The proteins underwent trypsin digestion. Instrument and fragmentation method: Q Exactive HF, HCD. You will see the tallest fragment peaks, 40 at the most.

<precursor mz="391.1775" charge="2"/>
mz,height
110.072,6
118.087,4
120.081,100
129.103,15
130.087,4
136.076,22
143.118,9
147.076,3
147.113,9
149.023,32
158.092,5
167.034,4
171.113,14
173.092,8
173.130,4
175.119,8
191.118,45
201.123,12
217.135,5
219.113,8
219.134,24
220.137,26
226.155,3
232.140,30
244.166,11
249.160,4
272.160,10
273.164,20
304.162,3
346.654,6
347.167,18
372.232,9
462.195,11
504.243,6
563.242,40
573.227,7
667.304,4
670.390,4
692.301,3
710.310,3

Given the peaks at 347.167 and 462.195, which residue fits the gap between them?
Measured gap 115.028 versus residue mass 115.027: a match to aspartate (D).

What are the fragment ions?
y1 +R (175.119); y2 +G (232.140); y3 +D (347.167); y4 +D (462.195); y5 +T (563.242); y6 +F (710.310); b2 +AF (219.113); y1-NH3 (158.092); y6-H2O (692.301); y6-H2O++ (346.654); a2 (191.118); F immonium (120.081)

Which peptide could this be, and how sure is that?
1. AFTDDGR 0.99

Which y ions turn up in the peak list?
y1, y2, y3, y4, y5 and y6.

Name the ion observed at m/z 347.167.
At m/z 347.167 the ion is y3, which denotes the last 3 residues (DGR), charge 1+.